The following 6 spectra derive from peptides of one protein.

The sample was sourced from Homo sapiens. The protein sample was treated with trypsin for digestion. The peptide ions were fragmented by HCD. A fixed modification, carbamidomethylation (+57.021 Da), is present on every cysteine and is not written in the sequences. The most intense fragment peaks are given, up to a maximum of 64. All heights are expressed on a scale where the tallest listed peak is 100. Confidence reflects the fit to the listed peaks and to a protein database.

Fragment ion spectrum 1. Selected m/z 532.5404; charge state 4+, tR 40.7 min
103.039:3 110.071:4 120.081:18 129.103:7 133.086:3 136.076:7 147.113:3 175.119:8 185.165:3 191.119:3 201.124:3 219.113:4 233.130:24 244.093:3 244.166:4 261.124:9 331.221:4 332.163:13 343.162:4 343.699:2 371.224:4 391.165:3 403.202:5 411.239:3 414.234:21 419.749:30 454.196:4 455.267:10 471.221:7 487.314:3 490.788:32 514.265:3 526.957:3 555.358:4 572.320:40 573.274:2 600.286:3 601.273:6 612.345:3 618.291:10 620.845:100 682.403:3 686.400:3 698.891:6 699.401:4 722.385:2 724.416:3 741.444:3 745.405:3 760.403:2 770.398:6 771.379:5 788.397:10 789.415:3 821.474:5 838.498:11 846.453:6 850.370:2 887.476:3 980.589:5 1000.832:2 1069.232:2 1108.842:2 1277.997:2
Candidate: QVDQFLGVPYAAPPLAERR 0.99
What each peak is:
- immonium F, 120.081
- immonium Y, 136.076
- y1, 175.119
- int(PY-CO), 233.130
- int(DQ), 244.093
- int(PY), 261.124
- y2, 331.221
- int(PYA), 332.163
- b3, 343.162
- y6++, 371.224
- int(DQF), 391.165
- int(PYAA), 403.202
- y7-NH3++, 411.239
- y11+++, 414.234
- y7++, 419.749
- b4-NH3, 454.196
- y8++, 455.267
- b4, 471.221
- y9++, 490.788
- y10++, 572.320
- b5, 618.291
- y11++, 620.845
- y13++, 698.891
- y6-NH3, 724.416
- y6, 741.444
- a7, 760.403
- b7, 788.397
- y7-NH3, 821.474
- y7, 838.498

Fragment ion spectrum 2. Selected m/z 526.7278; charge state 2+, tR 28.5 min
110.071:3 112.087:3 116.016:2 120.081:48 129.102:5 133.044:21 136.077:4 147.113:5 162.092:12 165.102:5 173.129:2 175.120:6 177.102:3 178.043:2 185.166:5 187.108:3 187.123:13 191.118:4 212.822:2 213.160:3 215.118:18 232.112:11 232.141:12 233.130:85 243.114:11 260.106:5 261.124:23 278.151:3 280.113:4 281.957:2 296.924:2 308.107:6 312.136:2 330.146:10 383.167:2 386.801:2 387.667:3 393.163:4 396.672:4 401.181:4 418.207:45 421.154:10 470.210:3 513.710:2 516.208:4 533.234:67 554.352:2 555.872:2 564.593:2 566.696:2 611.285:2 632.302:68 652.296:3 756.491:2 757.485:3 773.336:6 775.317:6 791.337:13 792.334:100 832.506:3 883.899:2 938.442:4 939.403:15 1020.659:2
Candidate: (ac)-AFCVDGEGR 0.99
What each peak is:
- immonium R-NH3, 112.087
- immonium F, 120.081
- immonium C(cam), 133.044
- y1, 175.120
- int(CV-CO), 232.112
- y2, 232.141
- a2, 233.130
- b2-H2O, 243.114
- int(CV), 260.106
- b2, 261.124
- int(FC-CO), 280.113
- int(FC), 308.107
- y7-H2O++, 387.667
- a3, 393.163
- y7++, 396.672
- y4-NH3, 401.181
- y4, 418.207
- b3, 421.154
- y8++, 470.210
- y5-NH3, 516.208
- y5, 533.234
- y6, 632.302
- y7, 792.334
- y8, 939.403

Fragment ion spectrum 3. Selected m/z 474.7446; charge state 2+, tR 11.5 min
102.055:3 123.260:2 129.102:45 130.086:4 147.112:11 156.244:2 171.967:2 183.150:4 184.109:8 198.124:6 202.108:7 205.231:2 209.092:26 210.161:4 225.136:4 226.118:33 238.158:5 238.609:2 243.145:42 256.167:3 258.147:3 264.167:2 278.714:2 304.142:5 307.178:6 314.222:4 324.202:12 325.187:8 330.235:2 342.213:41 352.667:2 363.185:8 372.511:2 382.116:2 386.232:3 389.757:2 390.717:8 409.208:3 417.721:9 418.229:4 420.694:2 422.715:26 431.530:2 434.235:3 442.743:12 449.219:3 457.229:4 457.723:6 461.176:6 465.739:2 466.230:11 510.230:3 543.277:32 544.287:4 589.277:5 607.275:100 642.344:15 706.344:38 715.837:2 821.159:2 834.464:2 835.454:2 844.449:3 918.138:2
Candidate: NKVPM(ox)SEK 0.99
What each peak is:
- immonium E, 102.055
- y1-H2O, 129.102
- y1-NH3, 130.086
- y1, 147.112
- b2-H2O, 225.136
- b2-NH3, 226.118
- b2, 243.145
- y2-H2O, 258.147
- y5++, 304.142
- a3, 314.222
- b3-H2O, 324.202
- b3-NH3, 325.187
- b3, 342.213
- y3, 363.185
- y7-NH3++, 409.208
- y7++, 417.721
- parent-CH4SO++, 442.743
- parent-H2O++, 465.739
- parent-NH3++, 466.230
- y5-CH4SO, 543.277
- y5, 607.275
- y6-CH4SO, 642.344
- y6, 706.344

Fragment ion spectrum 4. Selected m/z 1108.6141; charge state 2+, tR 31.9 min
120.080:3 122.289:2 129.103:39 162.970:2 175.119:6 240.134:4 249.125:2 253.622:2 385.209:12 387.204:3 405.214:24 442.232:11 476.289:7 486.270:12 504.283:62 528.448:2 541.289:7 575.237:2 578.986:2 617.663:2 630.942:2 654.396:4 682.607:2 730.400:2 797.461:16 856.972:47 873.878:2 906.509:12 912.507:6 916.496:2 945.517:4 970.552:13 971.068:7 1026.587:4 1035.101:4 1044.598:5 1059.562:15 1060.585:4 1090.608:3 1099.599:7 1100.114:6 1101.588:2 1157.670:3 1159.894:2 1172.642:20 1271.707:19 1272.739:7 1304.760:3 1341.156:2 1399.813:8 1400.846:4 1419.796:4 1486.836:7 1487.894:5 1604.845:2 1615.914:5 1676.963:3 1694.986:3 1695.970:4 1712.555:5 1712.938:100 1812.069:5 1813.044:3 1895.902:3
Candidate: FEKVPESKVIFDANAPVAVR 0.99
What each peak is:
- immonium F, 120.080
- y1, 175.119
- a2, 249.125
- b3-H2O, 387.204
- b3, 405.214
- int(PESK), 442.232
- a4, 476.289
- b4-H2O, 486.270
- b4, 504.283
- y8, 797.461
- y16++, 856.972
- y17++, 906.509
- y9, 912.507
- b8, 945.517
- y18++, 970.552
- y10, 1059.562
- parent-H2O++, 1099.599
- parent-NH3++, 1100.114
- b10, 1157.670
- y11, 1172.642
- y12, 1271.707
- y13, 1399.813
- y14, 1486.836
- b14, 1604.845
- y16, 1712.938

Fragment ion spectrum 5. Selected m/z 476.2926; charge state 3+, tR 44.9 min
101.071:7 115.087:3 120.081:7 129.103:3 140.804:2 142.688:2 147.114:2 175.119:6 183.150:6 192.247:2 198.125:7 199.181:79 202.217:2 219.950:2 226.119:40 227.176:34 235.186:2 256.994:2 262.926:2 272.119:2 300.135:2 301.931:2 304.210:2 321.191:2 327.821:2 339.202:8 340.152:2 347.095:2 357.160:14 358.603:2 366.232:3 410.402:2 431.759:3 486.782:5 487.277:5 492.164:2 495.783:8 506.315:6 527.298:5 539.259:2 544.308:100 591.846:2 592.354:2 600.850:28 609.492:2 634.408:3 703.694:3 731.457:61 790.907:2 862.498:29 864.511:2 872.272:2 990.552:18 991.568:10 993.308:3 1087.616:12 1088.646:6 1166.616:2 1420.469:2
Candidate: LILPQMPKALFR 0.99
What each peak is:
- immonium Q, 101.071
- immonium F, 120.081
- y1, 175.119
- int(PQ-CO), 198.125
- a2, 199.181
- int(PQ), 226.119
- b2, 227.176
- int(LPQ), 339.202
- int(PQM), 357.160
- y6++, 366.232
- y8++, 495.783
- y4, 506.315
- y9++, 544.308
- y10++, 600.850
- y5, 634.408
- y6, 731.457
- y7, 862.498
- y8, 990.552
- y9, 1087.616
- b10-NH3, 1088.646

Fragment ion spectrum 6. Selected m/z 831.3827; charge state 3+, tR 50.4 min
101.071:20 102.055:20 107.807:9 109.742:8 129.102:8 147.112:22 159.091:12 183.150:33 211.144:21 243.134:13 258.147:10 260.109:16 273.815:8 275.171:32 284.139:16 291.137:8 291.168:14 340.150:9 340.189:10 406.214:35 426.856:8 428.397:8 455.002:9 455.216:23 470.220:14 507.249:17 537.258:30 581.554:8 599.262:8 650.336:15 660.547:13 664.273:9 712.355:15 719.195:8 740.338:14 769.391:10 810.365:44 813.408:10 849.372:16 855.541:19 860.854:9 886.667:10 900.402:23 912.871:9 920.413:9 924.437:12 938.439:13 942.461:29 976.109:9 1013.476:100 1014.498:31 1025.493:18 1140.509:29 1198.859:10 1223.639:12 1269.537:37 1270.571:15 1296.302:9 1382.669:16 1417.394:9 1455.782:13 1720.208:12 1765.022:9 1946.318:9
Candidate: LPWWETEAPLEDSQCLMMQK 0.99
What each peak is:
- immonium Q, 101.071
- immonium E, 102.055
- y1-H2O, 129.102
- y1, 147.112
- immonium W, 159.091
- a2, 183.150
- b2, 211.144
- int(LE), 243.134
- y2-NH3, 258.147
- int(MQ), 260.109
- y2, 275.171
- int(PW), 284.139
- int(PLE), 340.189
- y3, 406.214
- int(PLED), 455.216
- int(PWW), 470.220
- y4, 537.258
- int(PWWE), 599.262
- y5, 650.336
- b5, 712.355
- y12++, 740.338
- y6, 810.365
- b6, 813.408
- b7-H2O, 924.437
- y7, 938.439
- b8, 1013.476
- y10, 1269.537

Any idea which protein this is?
Thyroglobulin (TG, P01266).